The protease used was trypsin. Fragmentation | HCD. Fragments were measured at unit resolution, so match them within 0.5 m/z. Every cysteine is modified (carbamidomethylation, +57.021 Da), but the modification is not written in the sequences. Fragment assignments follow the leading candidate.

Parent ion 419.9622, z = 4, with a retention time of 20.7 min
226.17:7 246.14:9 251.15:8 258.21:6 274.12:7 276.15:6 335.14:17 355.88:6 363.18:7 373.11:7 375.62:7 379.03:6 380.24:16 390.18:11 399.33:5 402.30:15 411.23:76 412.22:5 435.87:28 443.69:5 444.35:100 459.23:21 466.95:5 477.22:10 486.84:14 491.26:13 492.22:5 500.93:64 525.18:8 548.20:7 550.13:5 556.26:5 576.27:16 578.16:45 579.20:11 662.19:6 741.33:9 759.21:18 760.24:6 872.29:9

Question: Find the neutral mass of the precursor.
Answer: 1675.820 Da, the result of (m/z minus 1.00728) times 4.

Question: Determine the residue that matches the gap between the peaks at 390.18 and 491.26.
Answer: Between the peaks lies a gap of 101.08, matching threonine (T), for which the residue mass is 101.05.

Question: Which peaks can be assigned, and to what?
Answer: y(2) at 276.15 | y(3) at 390.18 | y(4) at 491.26 | y(4)^2 at 246.14 | y(5) at 578.16 | b(2) at 226.17 | b(5)^2 at 251.15 | b(8)^2 at 444.35 | b(9)^2 at 500.93 | y(3)-NH3 at 373.11 | y(4) 13C at 492.22 | y(5) 13C at 579.20

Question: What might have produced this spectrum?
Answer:
- KPGMSRDDLVSTNEK (99%)

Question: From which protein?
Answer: Malate dehydrogenase (mdh, P49814), residues 88 to 102.

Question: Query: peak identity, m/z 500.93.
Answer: Ion b(9)^2 is the peak at m/z 500.93: the first 9 residues (KPGMSRDDL), charge 2+.

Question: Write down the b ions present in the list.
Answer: b2, b5, b8 and b9.

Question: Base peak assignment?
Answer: The signal at m/z 444.35 is annotated b(8)^2: the first 8 residues (KPGMSRDD), charge 2+.